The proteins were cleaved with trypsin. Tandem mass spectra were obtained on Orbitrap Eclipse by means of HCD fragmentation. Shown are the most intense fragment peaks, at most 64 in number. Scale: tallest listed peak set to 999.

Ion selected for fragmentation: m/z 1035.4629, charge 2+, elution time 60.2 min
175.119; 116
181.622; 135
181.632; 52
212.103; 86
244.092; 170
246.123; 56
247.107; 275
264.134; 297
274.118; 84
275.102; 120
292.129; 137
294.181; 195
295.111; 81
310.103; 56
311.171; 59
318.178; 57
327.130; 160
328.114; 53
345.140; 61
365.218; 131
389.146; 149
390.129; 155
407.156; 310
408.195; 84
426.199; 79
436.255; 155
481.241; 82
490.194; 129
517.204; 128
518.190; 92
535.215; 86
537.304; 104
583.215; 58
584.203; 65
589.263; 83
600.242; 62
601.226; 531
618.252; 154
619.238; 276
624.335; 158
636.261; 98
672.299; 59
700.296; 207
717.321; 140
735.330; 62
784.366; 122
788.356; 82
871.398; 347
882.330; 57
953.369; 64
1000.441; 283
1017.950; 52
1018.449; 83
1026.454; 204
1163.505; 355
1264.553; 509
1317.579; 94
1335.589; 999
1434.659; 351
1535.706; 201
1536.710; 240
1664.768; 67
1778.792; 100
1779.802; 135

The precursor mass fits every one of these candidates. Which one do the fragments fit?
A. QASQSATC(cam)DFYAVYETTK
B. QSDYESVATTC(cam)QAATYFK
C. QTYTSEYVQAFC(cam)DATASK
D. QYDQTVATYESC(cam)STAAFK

The answer is D, QYDQTVATYESC(cam)STAAFK. The b and y ion matches total 0 for A, 1 for B, 0 for C and 19 for D.

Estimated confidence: confident, 99%
Fragment ions: y2 +FK (294.181), y3 +A (365.218), y4 +A (436.255), y5 +T (537.304), y6 +S (624.335), y7 +C(cam) (784.366), y8 +S (871.398), y9 +E (1000.441), y10 +Y (1163.505), y11 +T (1264.553), y12 +A (1335.589), y13 +V (1434.659), y14 +T (1535.706), y16 +DQ (1778.792), b2 +QY (292.129), b3 +D (407.156), b4 +Q (535.215), b5 +T (636.261), b6 +V (735.330), y12-H2O (1317.579), b2-H2O (274.118), b2-NH3 (275.102), b3-H2O (389.146), b3-NH3 (390.129), b4-H2O (517.204), b4-NH3 (518.190), b5-H2O (618.252), b5-NH3 (619.238), b6-H2O (717.321), b7-H2O (788.356), a2 (264.134), parent-H2O^2 (1026.454), int DQ (244.092), int DQT-H2O (327.130), int DQT (345.140), y14 isotope (1536.710), y16 isotope (1779.802)